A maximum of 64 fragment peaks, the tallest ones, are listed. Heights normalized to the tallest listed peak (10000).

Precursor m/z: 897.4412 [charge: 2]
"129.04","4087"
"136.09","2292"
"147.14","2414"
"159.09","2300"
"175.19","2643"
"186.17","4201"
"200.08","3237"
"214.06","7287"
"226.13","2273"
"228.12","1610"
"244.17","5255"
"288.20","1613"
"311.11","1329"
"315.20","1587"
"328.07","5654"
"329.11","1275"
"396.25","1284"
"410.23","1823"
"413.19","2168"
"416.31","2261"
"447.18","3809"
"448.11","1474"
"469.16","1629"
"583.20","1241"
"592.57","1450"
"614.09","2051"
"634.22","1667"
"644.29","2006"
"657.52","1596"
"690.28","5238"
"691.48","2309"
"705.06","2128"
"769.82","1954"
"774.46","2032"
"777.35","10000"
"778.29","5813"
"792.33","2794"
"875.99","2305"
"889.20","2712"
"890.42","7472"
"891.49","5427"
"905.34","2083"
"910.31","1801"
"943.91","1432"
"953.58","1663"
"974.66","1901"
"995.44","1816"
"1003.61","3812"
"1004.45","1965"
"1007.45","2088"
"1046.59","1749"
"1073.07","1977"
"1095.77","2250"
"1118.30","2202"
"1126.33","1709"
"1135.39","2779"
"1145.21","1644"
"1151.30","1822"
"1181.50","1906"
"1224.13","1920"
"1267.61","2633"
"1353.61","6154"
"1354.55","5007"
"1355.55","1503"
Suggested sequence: NVNISMQDSELFTAPK
Reliability: 99%
Mods: none; Formula: C77H124N20O27S; Monoisotopic mass: 1792.8665 Da; Mass error: +0.7 ppm; Precursor neutral mass: 1792.868 Da; Stretches of unproven order: N1-V2, S5-M6, S9-E10, L11-F12
Fragment matches: 129.04 y1-H2O | 147.14 y1 | 186.17 a2 | 214.06 b2 | 226.13 y2-H2O | 244.17 y2 | 311.11 b3-NH3 | 315.20 y3 | 328.07 b3 | 413.19 a4 | 416.31 y4 | 447.18 y8 2+ | 1007.45 y9 | 1118.30 b10 | 1135.39 y10 | 1353.61 y12 | 1354.55 y12 M+1

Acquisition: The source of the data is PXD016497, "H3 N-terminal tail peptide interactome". The origin of the sample is Xenopus laevis. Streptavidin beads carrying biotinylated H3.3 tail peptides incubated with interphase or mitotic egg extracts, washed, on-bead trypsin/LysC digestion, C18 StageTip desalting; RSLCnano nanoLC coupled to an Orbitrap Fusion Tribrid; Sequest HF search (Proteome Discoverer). Experimental condition: material: egg extract; extract: biotinylated H3.3 N-terminal tail peptide pull-down, streptavidin beads. Digestion: trypsin. The technique used to fragment the peptides was HCD. Low-resolution MS/MS; allow 0.5 m/z on fragment masses.